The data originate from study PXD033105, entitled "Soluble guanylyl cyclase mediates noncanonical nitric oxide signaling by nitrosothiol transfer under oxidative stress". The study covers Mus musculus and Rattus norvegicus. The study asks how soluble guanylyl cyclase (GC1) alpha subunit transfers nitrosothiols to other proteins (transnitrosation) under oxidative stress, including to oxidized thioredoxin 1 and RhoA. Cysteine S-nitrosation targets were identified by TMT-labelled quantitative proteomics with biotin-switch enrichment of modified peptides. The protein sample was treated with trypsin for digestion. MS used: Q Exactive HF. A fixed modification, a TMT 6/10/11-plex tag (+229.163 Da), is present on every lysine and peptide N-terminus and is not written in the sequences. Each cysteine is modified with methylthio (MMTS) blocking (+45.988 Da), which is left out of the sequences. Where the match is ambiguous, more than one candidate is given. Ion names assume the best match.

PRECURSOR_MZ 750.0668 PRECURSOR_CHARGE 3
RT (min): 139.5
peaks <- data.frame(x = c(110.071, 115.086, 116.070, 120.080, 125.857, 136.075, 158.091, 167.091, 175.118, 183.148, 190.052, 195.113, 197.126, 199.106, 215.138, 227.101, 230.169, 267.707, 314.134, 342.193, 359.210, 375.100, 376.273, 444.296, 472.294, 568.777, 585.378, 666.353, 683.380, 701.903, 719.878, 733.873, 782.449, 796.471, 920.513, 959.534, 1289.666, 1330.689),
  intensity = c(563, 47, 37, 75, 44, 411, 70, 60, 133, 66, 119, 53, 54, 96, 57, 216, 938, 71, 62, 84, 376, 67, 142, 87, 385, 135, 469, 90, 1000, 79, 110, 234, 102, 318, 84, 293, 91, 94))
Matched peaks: 175.118 [y1+ +R] | 683.380 [y7+] | 342.193 [y7++] | 782.449 [y8+ +V] | 359.210 [b1+ +E] | 472.294 [b2+ +I] | 585.378 [b3+ +L] | 796.471 [b5+ +PN] | 959.534 [b6+ +Y] | 733.873 [b11++] | 158.091 [y1-NH3+] | 666.353 [y7-NH3+] | 444.296 [a2+] | 195.113 [internal PP] | 197.126 [internal VP] | 199.106 [internal PE-CO] | 227.101 [internal PE] | 314.134 [internal PES] | 110.071 [immonium H] | 136.075 [immonium Y] | 230.169 [whole tag]
Peptide call: EILPNYPESGHVPPLSGGR
Probability: 90%
Modifications: only the fixed ones; Precursor mass error: -2.9 ppm; Intensity explained: 81%; Bond coverage: 8 of 18; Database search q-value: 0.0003; Source protein: Nidogen-2 (Nid2, B5DFC9); Location: 460-478; Species: Rattus norvegicus; Order taken from the database: P4-N5, P7-H11, P13-G18